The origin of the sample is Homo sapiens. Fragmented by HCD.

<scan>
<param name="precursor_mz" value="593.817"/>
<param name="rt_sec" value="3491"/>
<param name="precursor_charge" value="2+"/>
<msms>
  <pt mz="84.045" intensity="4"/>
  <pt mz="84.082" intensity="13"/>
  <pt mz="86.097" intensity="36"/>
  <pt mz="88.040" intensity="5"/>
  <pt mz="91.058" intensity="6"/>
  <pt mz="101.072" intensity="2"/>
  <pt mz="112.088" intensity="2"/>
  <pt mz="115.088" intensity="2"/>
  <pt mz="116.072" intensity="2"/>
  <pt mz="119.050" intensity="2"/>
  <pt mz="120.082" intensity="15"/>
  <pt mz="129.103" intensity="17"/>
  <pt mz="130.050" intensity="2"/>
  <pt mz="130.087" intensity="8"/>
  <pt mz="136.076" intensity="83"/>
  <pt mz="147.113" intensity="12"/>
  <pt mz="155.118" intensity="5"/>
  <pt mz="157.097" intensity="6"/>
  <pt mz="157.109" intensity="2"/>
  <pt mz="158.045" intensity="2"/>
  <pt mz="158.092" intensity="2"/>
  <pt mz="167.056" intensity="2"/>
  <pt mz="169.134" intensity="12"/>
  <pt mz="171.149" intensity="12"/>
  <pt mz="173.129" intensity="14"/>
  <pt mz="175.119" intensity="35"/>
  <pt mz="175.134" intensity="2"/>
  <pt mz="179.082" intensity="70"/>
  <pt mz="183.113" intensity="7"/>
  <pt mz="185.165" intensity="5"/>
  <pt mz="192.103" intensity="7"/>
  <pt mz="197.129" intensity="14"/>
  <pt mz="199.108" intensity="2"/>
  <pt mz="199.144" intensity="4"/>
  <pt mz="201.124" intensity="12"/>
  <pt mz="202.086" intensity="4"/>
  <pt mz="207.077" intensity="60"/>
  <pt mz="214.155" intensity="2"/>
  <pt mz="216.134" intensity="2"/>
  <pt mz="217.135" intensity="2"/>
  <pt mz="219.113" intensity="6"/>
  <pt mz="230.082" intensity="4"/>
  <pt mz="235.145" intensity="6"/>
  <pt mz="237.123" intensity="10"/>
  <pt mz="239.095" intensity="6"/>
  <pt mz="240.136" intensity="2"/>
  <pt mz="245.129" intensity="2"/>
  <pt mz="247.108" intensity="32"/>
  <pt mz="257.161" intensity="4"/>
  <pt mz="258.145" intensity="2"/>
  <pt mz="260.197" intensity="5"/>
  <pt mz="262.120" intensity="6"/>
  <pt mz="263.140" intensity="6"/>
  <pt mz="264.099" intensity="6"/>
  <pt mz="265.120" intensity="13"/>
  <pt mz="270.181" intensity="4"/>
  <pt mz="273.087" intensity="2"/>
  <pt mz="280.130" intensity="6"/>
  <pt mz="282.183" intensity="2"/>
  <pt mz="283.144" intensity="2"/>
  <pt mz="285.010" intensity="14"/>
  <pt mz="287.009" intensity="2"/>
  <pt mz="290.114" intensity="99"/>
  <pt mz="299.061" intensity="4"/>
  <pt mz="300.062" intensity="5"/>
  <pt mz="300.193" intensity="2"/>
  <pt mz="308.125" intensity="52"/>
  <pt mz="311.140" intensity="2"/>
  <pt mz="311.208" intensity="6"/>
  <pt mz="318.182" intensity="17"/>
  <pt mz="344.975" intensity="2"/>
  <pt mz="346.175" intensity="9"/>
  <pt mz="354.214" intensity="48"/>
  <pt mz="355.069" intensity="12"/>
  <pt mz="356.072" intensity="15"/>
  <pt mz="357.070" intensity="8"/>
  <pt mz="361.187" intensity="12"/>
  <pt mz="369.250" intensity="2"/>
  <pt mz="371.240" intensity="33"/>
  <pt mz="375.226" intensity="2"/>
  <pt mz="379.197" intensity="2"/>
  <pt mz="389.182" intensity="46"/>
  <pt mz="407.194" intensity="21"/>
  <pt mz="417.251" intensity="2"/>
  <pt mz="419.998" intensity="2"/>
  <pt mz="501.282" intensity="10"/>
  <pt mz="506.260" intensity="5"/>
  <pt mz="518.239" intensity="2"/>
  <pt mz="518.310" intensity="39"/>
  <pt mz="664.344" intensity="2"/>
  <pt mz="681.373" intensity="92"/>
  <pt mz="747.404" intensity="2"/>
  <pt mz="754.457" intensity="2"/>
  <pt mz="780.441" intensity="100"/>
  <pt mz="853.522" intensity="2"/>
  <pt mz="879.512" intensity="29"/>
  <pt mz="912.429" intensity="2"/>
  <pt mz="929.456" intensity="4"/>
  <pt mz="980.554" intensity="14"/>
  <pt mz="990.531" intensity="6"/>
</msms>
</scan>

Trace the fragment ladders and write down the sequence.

The neutral mass of the precursor (m/z 593.817, 2+) is 1185.619 Da.

y series, reading in from the C-terminus, initial value water plus a proton (19.018):
y1 175.119: +156.101 = R
y3 371.240: +196.121 = a gap that may be P + V (this step gives no order)
y4 518.310: +147.070 = F
y5 681.373: +163.063 = Y
y6 780.441: +99.068 = V
y7 879.512: +99.071 = V
y8 980.554: +101.042 = T
Last y ion to MH+: 206.07 = Y with the terminal +43.01

b ions read from the N-terminal end; the starting point is a proton (1.007):
b1 207.077: +206.070 = Y with the terminal +43.01
b2 308.125: +101.048 = T
b3 407.194: +99.069 = V
b4 506.260: +99.066 = V

Sequence with mass gaps: (carb)-YTVVYF<gap 196.121>R.

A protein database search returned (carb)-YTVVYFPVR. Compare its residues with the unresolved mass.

PV weighs 196.121, for the gap of 196.121.
Calculated mass 1185.618 Da; observed 1185.619 Da.

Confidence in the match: high, 99%
Peak labels: y6 (780.441), b2-H2O (290.114), y5 (681.373), imm. Y (136.076), a1 (179.082), b1 (207.077), b2 (308.125), y3-NH3 (354.214), b3-H2O (389.182), y4 (518.310), y1 (175.119), y3 (371.240), y7 (879.512), b3 (407.194), imm. F (120.082), TV-CO internal (173.129), y8 (980.554), PV internal (197.129), TV internal (201.124), VV-CO internal (171.149), PV-CO internal (169.134), y4-NH3 (501.282), TV-H2O internal (183.113), VY internal (263.140), a2 (280.130), VY-CO internal (235.145), b4 (506.260), VV internal (199.144), y2-NH3 (257.161), YF internal (311.140), YF-CO internal (283.144), y1-NH3 (158.092), TVV-H2O internal (282.183), a3 (379.197), TVV internal (300.193), y5-NH3 (664.344), y1-H2O (157.109), FP internal (245.129), FP-CO internal (217.135), imm. R-NH3 (112.088)